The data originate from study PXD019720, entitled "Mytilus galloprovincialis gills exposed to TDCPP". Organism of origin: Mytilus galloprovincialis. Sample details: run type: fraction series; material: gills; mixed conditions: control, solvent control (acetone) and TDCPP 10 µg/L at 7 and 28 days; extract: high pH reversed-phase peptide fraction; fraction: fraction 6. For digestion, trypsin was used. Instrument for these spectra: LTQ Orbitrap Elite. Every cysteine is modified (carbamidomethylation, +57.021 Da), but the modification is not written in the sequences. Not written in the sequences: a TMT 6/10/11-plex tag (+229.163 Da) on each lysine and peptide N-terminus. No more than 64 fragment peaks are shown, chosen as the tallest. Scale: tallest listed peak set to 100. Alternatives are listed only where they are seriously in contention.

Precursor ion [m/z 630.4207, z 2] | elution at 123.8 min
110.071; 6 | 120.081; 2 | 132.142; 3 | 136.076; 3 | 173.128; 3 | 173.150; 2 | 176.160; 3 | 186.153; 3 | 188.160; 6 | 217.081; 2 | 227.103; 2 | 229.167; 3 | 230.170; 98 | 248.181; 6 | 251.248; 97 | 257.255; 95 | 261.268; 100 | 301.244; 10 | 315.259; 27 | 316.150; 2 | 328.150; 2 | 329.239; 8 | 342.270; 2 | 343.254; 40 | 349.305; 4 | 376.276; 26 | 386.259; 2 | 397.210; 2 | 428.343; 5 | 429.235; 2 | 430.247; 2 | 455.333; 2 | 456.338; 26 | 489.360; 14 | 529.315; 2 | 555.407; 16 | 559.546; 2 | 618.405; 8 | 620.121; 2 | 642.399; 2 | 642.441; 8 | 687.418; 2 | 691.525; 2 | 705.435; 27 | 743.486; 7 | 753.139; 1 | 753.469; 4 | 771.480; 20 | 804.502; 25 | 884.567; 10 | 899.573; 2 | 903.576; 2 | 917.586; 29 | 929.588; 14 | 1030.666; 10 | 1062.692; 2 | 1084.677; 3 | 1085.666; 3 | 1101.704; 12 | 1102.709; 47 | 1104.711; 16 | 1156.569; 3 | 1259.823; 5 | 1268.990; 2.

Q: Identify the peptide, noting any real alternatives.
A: IIVSEIK
ID confidence: secure
Close rivals: none in contention

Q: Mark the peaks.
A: 230.170 cleaved tag, 315.259 a1, 316.150 internal VSE, 343.254 b1, 376.276 y1, 428.343 a2, 429.235 internal IVSE, 456.338 b2, 489.360 y2, 555.407 b3, 618.405 y3, 642.441 b4, 687.418 y4-H2O, 705.435 y4, 743.486 a5, 753.469 b5-H2O, 771.480 b5, 804.502 y5, 884.567 b6, 899.573 y6-H2O, 917.586 y6

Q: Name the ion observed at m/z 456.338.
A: You are looking at b2 at m/z 456.338, which corresponds to the first 2 residues (II), charge 1+.

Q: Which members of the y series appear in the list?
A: y1, y2, y3, y4, y5 and y6.